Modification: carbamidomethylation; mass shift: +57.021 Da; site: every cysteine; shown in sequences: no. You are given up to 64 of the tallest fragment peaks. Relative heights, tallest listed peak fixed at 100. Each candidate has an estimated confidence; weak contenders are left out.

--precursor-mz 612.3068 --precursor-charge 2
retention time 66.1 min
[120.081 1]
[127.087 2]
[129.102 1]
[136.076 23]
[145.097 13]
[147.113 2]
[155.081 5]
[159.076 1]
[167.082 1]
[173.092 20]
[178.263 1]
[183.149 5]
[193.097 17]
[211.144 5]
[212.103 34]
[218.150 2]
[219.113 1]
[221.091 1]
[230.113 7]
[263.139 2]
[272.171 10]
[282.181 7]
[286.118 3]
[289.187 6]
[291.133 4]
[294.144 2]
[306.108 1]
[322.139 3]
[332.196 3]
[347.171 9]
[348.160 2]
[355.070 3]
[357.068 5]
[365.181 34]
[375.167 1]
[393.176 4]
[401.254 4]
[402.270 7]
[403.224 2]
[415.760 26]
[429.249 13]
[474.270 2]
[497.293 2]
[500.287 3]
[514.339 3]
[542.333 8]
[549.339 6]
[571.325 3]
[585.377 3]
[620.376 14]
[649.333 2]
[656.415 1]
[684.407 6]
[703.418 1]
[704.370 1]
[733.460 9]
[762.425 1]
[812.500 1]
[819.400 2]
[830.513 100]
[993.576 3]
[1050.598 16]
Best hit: FGTVDFLGDPR (90%)
Elemental formula: C56H82N14O17
Monoisotopic mass: 1222.5982 Da
Mass error: +0.7 ppm
Share of listed intensity explained: 3%
Bonds covered: 3 of 10
Protein: Liver carboxylesterase 1 (Ces1, Q8VCC2)
Neutral mass: 1222.599 Da
Residues the ladder does not order: F1-V4, F6-D9, P10-R11
Identified fragments: 272.171 = y2, 819.400 = y7, 704.370 = y6, 120.081 = imm. F
Probable co-eluting peptide: ATGYPLAFIAAK, charge 2, m/z 611.84; its peaks: 147.113 = y1, 173.092 = b2, 218.150 = y2, 230.113 = b3, 289.187 = y3, 393.176 = b4, 402.270 = y4, 549.339 = y5, 620.376 = y6, 733.460 = y7, 830.513 = y8, 993.576 = y9, 1050.598 = y10

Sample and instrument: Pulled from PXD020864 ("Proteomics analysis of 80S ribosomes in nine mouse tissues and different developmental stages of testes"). Derived from Mus musculus. The study profiles the protein composition of 80S monosomes purified from nine adult mouse tissues to look for tissue-specific ribosome heterogeneity. It also profiles testes at 1, 2, 3 and 4 weeks after birth to follow ribosome composition during testis development. Experimental condition: material: liver; time: adult; extract: 80S ribosome (monosome) proteins. Peptides were generated by digestion with trypsin. Mass spectrometer Orbitrap Fusion Lumos, fragmentation HCD.